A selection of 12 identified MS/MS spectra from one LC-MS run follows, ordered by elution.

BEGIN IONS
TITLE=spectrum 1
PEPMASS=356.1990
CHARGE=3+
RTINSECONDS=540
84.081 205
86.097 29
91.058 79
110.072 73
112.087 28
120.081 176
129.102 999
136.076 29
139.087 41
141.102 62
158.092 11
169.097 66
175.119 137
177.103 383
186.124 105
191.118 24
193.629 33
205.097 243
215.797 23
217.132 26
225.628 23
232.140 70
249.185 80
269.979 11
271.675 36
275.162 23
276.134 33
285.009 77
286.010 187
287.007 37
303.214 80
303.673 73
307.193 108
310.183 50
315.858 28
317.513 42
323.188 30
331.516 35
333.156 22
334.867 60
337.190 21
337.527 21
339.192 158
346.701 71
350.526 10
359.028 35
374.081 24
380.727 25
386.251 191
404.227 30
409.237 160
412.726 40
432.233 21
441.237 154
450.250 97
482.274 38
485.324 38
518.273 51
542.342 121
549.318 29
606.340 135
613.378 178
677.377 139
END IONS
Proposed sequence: GKGFAGVM[+15.9949]KR - 99%
Source protein: Large ribosomal subunit protein uL3 (rplC, Q0RRS1) | Precursor neutral mass: 1065.575 Da
Ions assigned: [(84.08, "immonium K-NH3"), (386.25, "y3-CH4SO"), (613.38, "y6-CH4SO"), (120.08, "immonium F"), (409.24, "y8-CH4SO^2"), (339.19, "y6^2"), (441.24, "y8^2"), (677.38, "y6"), (175.12, "y1"), (606.34, "y5"), (542.34, "y5-CH4SO"), (307.19, "y6-CH4SO^2"), (186.12, "b2"), (450.25, "y3"), (303.21, "y2"), (303.67, "y5^2"), (169.10, "b2-NH3"), (334.87, "prec-CH4SO^3"), (518.27, "b6"), (412.73, "y7^2"), (271.68, "y5-CH4SO^2"), (193.63, "y3-CH4SO^2"), (276.13, "int(GFA)"), (404.23, "int(KGFA)"), (549.32, "y4"), (112.09, "immonium R-NH3"), (380.73, "y7-CH4SO^2"), (225.63, "y3^2"), (275.16, "y4^2"), (333.16, "int(GFAG)"), (337.53, "y9^3 13C"), (337.19, "y9^3"), (158.09, "y1-NH3"), (350.53, "prec-NH3^3")]

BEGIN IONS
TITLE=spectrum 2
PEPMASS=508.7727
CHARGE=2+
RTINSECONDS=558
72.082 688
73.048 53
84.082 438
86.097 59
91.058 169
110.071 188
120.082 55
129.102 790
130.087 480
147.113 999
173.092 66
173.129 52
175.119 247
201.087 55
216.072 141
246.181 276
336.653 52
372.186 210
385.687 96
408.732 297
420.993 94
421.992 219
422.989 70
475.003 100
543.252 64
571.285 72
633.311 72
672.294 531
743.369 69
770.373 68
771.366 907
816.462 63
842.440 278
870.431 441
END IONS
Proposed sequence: AEARDEVVK - 99%
Source protein: Golgi phosphoprotein 3 (GPP34) (FRAAL4814, Q0RGD3) | Precursor neutral mass: 1015.531 Da
Ions assigned: [(147.11, "y1"), (771.37, "b7"), (129.10, "y1-H2O"), (72.08, "immonium V"), (672.29, "b6"), (130.09, "y1-NH3"), (870.43, "b8"), (84.08, "immonium K-NH3"), (408.73, "y7^2"), (842.44, "a8"), (246.18, "y2"), (743.37, "a7"), (173.09, "a2"), (543.25, "b5"), (816.46, "y7"), (201.09, "b2"), (336.65, "b6^2")]

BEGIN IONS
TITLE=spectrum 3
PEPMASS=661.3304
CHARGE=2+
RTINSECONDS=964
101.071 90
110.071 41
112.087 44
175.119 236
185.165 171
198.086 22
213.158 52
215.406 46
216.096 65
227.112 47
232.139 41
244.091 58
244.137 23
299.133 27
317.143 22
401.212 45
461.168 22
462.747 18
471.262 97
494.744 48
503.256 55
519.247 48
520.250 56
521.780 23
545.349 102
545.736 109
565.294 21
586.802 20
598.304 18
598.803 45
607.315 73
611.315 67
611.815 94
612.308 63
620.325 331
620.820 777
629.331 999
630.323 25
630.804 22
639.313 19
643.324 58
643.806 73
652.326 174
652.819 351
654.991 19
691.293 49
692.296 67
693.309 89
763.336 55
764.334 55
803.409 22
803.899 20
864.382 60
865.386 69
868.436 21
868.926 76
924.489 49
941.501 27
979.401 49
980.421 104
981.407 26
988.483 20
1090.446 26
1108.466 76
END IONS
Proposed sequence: QSTPTM[+15.9949]DLTRR - 90%
Source protein: Acyl-CoA dehydrogenase (FRAAL0379, Q0RTP3) | Precursor neutral mass: 1320.646 Da
Ions assigned: [(652.82, "prec-NH3^2"), (175.12, "y1"), (652.33, "prec-H2O^2"), (545.35, "y4"), (101.07, "a1"), (216.10, "b2"), (503.26, "y8^2"), (494.74, "y8-NH3^2"), (112.09, "immonium R-NH3"), (299.13, "b3-H2O"), (317.14, "b3"), (198.09, "b2-H2O"), (461.17, "int(PTM[+15.9949]D)"), (988.48, "y8-NH3")]

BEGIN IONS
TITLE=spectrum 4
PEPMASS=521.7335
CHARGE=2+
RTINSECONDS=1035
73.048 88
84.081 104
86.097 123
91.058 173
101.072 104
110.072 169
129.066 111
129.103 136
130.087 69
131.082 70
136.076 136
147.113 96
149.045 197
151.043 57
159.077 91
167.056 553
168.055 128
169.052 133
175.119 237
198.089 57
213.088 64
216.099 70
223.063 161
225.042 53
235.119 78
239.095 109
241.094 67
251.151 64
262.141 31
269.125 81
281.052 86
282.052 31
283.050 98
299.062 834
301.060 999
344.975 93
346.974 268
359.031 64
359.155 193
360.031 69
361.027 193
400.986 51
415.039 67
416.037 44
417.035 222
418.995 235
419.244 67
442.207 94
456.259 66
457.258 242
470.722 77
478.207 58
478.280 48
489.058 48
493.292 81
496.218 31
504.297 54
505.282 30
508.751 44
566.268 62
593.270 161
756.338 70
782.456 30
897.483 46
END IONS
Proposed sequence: GASAYPHPDQ - 90%
Source protein: RNA methyltransferase (FRAAL2087, Q0RNZ9) | Precursor neutral mass: 1041.452 Da
Ions assigned: [(359.16, "y3"), (110.07, "immonium H"), (593.27, "y5"), (136.08, "immonium Y"), (129.07, "b2"), (101.07, "a2"), (269.13, "b4-H2O"), (216.10, "b3"), (756.34, "y6"), (478.21, "y4-H2O"), (198.09, "b3-H2O"), (496.22, "y4")]

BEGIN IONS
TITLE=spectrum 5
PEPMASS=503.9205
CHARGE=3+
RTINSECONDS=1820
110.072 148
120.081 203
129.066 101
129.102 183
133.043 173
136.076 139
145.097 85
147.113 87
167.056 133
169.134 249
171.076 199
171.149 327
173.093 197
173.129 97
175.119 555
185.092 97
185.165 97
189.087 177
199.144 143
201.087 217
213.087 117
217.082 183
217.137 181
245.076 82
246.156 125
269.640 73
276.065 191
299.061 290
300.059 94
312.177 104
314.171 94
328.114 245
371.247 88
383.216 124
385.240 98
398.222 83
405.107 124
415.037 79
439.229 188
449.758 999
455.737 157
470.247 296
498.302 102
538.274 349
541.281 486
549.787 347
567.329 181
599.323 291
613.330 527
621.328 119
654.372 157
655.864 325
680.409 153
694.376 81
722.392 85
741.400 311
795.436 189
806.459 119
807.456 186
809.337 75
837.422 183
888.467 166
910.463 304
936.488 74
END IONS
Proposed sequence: IMNGSAVDALPEHR - 90%
Source protein: Zinc metalloprotease (FRAAL2866, Q0RLU4) | Precursor neutral mass: 1508.740 Da
Ions assigned: [(175.12, "y1"), (538.27, "y4"), (837.42, "y7"), (217.14, "a2"), (110.07, "immonium H"), (312.18, "y2"), (722.39, "y6"), (936.49, "y8"), (269.64, "y4^2")]
Likely interfering peptide: TDC[+57.0215]DEFSLASHAR, 3+, precursor 503.55. Ions: b2 217.08, y2 246.16, y3 383.22, y4 470.25, y5 541.28, y6 654.37, y7 741.40, y8 888.47

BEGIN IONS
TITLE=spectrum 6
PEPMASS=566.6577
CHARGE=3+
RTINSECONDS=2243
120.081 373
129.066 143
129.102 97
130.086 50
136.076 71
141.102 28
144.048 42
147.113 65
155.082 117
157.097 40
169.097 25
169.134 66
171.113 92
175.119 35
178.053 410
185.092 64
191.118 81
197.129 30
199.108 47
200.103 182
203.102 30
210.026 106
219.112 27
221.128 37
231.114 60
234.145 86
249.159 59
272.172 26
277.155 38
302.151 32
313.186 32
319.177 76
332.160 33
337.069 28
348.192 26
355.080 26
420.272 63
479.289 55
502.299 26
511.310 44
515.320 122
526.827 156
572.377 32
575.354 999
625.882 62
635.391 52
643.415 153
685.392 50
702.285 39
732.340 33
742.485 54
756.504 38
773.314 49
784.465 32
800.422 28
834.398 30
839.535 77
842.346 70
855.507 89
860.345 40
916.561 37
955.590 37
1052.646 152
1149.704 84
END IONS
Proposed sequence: AGAFTTPPAQLKPALSK - 99%
Source protein: Integral membrane export protein (FRAAL0423, Q0RTK0) | Precursor neutral mass: 1696.951 Da
Ions assigned: [(575.35, "y11^2"), (120.08, "immonium F"), (200.10, "b3"), (526.83, "y10^2"), (643.42, "y6"), (1052.65, "y10"), (129.07, "b2"), (515.32, "y5"), (129.10, "y1-H2O"), (171.11, "int(TP-CO)"), (234.15, "y2"), (1149.70, "y11"), (191.12, "int(AF-CO)"), (147.11, "y1"), (185.09, "int(TT-H2O)"), (625.88, "y12^2"), (249.16, "y5-H2O^2"), (635.39, "int(PPAQLK)"), (130.09, "y1-NH3"), (199.11, "int(TP)"), (756.50, "y7"), (955.59, "y9"), (313.19, "int(AQL)"), (203.10, "int(TT)"), (141.10, "int(PA-CO)"), (219.11, "int(AF)"), (169.10, "int(PA)")]
Likely interfering peptide: TAGHGDYASPVALQLAK, 3+, precursor 566.97. Ions: y5 572.38, b7 702.29, y7 742.49, y8 839.54

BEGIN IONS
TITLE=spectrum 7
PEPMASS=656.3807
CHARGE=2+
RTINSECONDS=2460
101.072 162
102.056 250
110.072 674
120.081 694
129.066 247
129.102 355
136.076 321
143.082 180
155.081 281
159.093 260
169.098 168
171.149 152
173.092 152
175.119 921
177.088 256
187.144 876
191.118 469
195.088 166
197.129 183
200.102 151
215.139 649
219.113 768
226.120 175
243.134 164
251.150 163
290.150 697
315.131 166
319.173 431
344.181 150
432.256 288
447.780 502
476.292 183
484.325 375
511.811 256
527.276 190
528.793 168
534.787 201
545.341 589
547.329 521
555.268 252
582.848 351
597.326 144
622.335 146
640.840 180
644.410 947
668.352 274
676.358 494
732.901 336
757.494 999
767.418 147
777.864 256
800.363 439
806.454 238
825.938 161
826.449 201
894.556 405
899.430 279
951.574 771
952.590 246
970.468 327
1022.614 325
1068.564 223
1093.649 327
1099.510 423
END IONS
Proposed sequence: FAAAGHLVLIGSR - 99%
Source protein: Oxidoreductase (FRAAL5173, Q0RFD3) | Precursor neutral mass: 1310.747 Da
Ions assigned: [(757.49, "y7"), (644.41, "y6"), (175.12, "y1"), (951.57, "y9"), (219.11, "b2"), (290.15, "b3"), (120.08, "immonium F"), (110.07, "immonium H"), (545.34, "y5"), (547.33, "y11^2"), (447.78, "y8^2"), (191.12, "a2"), (319.17, "y3"), (894.56, "y8"), (582.85, "y12^2"), (1093.65, "y11"), (1022.61, "y10"), (432.26, "y4"), (668.35, "b7"), (511.81, "y10^2"), (555.27, "b6"), (129.07, "int(AG)"), (527.28, "a6"), (476.29, "y9^2"), (143.08, "int(AA)"), (195.09, "int(GH)"), (251.15, "int(HL)"), (101.07, "int(AG-CO)"), (200.10, "int(AAG)"), (767.42, "b8")]

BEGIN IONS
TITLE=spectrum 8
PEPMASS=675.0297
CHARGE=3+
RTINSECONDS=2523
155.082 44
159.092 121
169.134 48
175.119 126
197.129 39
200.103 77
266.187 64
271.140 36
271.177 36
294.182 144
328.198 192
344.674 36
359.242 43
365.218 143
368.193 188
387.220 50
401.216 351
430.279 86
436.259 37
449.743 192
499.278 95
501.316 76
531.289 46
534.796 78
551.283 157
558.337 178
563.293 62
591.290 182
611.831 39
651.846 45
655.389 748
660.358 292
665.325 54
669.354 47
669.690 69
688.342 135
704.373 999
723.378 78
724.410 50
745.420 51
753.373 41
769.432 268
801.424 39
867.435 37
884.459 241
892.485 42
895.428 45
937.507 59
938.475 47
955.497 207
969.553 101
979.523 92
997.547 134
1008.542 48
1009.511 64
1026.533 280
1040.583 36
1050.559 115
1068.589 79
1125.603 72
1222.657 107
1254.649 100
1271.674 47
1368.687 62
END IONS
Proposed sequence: YRDGVIPPVAADNPGAAALR - 99%
Source protein: methionine--tRNA ligase (metG, Q0RS10) | Precursor neutral mass: 2022.067 Da
Ions assigned: [(704.37, "b6"), (655.39, "y7"), (401.22, "b7^2"), (660.36, "y14^2"), (1026.53, "y11"), (769.43, "y8"), (884.46, "y9"), (955.50, "y10"), (328.20, "y7^2"), (449.74, "b8^2"), (368.19, "int(PGAAA)"), (591.29, "b5"), (558.34, "y6"), (551.28, "int(PPVAAD)"), (294.18, "int(PPV)"), (365.22, "int(PPVA)"), (997.55, "b9"), (175.12, "y1"), (1222.66, "y13"), (969.55, "a9"), (1254.65, "b12"), (499.28, "b9^2"), (430.28, "y4"), (1068.59, "b10"), (534.80, "b10^2"), (200.10, "int(GAA)"), (501.32, "y5"), (1125.60, "y12"), (669.69, "prec-NH3^3 13C"), (1009.51, "y11-NH3"), (1368.69, "b13"), (563.29, "a5"), (169.13, "int(PV-CO)"), (938.48, "y10-NH3"), (669.35, "prec-NH3^3"), (651.85, "y14-NH3^2"), (155.08, "int(PG)"), (359.24, "y3"), (753.37, "b15-NH3^2"), (611.83, "y13^2"), (801.42, "b7"), (197.13, "int(PV)"), (436.26, "int(PPVAA)"), (867.44, "y9-NH3"), (271.18, "y2-NH3"), (271.14, "int(GAAA)"), (1040.58, "a10")]

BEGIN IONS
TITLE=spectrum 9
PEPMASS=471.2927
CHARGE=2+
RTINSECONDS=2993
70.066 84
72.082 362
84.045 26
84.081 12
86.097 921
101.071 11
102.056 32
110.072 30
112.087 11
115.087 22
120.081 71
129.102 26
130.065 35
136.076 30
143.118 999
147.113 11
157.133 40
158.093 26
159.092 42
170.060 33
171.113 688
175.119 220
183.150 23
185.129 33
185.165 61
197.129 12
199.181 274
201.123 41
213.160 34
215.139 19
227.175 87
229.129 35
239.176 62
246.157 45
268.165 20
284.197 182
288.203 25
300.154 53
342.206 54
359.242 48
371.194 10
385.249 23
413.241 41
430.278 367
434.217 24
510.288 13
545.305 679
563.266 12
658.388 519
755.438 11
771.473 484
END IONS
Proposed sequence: AVLLDALAR - 99%
Source protein: Alcohol dehydrogenase, zinc-dependent (FRAAL3758, Q0RJB1) | Precursor neutral mass: 940.571 Da
Ions assigned: [(143.12, "a2"), (86.10, "immonium L/I"), (171.11, "b2"), (545.31, "y5"), (658.39, "y6"), (771.47, "y7"), (430.28, "y4"), (72.08, "immonium V"), (199.18, "int(LL-CO)"), (175.12, "y1"), (284.20, "b3"), (227.18, "int(LL)"), (185.17, "int(VL-CO)"), (300.15, "int(LDA)"), (359.24, "y3"), (246.16, "y2"), (413.24, "int(LLDA)"), (157.13, "int(AL-CO)"), (229.13, "y2-NH3"), (213.16, "int(VL)"), (185.13, "int(AL)"), (158.09, "y1-NH3"), (112.09, "immonium R-NH3"), (371.19, "int(DALA)")]

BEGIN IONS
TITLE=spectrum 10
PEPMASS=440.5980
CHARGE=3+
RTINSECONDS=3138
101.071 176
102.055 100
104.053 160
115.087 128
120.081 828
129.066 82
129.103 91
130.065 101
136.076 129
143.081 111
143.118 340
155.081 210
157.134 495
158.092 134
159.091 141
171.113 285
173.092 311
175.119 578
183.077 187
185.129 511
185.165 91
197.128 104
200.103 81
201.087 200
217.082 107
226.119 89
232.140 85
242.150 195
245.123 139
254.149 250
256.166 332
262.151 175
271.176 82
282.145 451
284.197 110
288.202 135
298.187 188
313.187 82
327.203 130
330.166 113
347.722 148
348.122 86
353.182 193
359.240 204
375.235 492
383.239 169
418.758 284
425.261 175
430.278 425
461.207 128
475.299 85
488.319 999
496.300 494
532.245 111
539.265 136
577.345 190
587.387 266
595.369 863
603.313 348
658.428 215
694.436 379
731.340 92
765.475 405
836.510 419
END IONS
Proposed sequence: EAVALAAVVAHLR - 99%
Source protein: Helicase HerA central domain-containing protein (FRAAL2645, Q0RMG0) | Precursor neutral mass: 1318.772 Da
Ions assigned: [(595.37, "y5"), (175.12, "y1"), (496.30, "y4"), (282.15, "b3-H2O"), (836.51, "y8"), (765.48, "y7"), (694.44, "y6"), (256.17, "int(ALA)"), (173.09, "a2"), (418.76, "y8^2"), (201.09, "b2"), (242.15, "int(AVA)"), (353.18, "b4-H2O"), (298.19, "y5^2"), (183.08, "b2-H2O"), (425.26, "y3"), (383.24, "y7^2"), (347.72, "y6^2"), (288.20, "y2"), (158.09, "y1-NH3"), (327.20, "int(ALAA)"), (284.20, "int(VAL)"), (102.06, "a1"), (475.30, "y9^2"), (271.18, "y2-NH3")]
Likely interfering peptide: MSELAQAVLLSR, 3+, precursor 439.91. Ions: y2 262.15, b3 348.12, y3 375.24, b4 461.21, y4 488.32, b5 532.25, y5 587.39, y6 658.43, b7 731.34

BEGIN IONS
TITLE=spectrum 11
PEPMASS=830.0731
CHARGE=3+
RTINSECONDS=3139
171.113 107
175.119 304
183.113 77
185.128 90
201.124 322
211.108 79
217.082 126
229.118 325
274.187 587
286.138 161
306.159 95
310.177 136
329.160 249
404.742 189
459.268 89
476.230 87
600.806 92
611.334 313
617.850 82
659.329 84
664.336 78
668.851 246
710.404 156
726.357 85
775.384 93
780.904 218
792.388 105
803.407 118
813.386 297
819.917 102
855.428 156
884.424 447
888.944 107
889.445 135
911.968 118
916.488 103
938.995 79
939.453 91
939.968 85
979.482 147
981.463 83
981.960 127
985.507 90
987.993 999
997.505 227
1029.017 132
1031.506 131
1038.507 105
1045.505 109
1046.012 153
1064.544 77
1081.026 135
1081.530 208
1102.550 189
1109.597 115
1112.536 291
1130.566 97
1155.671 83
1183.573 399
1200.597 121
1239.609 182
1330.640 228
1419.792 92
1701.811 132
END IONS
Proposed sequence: TDSGASFIAAQSLHADLSAADAAAAR - 99%
Source protein: Secreted protein (FRAAL3891, Q0RIY1) | Precursor neutral mass: 2487.197 Da
Ions assigned: [(175.12, "y1"), (1102.55, "y12"), (1239.61, "y13"), (855.43, "y18^2"), (1029.02, "y21^2"), (1031.51, "y11"), (217.08, "b2"), (911.97, "y19^2"), (803.41, "y9"), (916.49, "y10"), (819.92, "y17^2"), (775.38, "y16-H2O^2"), (985.51, "y20^2"), (459.27, "y5"), (1064.54, "y22^2")]

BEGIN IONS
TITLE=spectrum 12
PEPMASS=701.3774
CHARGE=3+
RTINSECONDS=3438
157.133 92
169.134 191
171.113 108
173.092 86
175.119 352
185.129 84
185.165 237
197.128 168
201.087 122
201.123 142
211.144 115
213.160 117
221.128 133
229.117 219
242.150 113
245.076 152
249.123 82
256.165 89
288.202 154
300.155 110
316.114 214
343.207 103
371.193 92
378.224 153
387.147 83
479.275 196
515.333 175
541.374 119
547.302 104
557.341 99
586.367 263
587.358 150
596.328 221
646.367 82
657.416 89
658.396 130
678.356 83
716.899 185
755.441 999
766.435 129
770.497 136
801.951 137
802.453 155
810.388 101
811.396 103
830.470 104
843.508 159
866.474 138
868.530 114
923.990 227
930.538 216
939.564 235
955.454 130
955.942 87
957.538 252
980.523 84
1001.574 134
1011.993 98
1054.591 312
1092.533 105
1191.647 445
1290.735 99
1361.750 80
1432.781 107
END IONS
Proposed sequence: AALDEAVAAVHDALPAGLELR - 99%
Source protein: UspA domain-containing protein (FRAAL6772, Q0RAZ3) | Precursor neutral mass: 2101.110 Da
Ions assigned: [(755.44, "y7"), (1191.65, "y11"), (175.12, "y1"), (1054.59, "y10"), (939.56, "y9"), (923.99, "y18^2"), (596.33, "y11^2"), (229.12, "int(LD)"), (316.11, "int(DEA)"), (716.90, "y14^2"), (802.45, "y16^2 13C"), (288.20, "y2"), (378.22, "y7^2"), (245.08, "int(DE)"), (587.36, "y5"), (201.12, "int(LD-CO)"), (866.47, "y17^2"), (801.95, "y16^2"), (658.40, "y6"), (766.44, "y15^2"), (201.09, "int(EA)"), (211.14, "int(LP)"), (868.53, "y8"), (242.15, "int(AVA)"), (300.16, "int(ALD)"), (171.11, "int(AV)"), (1432.78, "y14"), (371.19, "b4"), (157.13, "int(AL-CO)"), (256.17, "b3"), (173.09, "int(EA-CO)"), (980.52, "y19^2"), (185.13, "int(AL)"), (1361.75, "y13")]

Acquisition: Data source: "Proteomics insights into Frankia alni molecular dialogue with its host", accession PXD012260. The sample was prepared from Frankia alni ACN14a. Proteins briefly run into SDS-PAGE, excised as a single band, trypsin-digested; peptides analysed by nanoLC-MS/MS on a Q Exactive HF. Recorded for this sample: strain: ACN14a. The enzyme used for digestion was trypsin.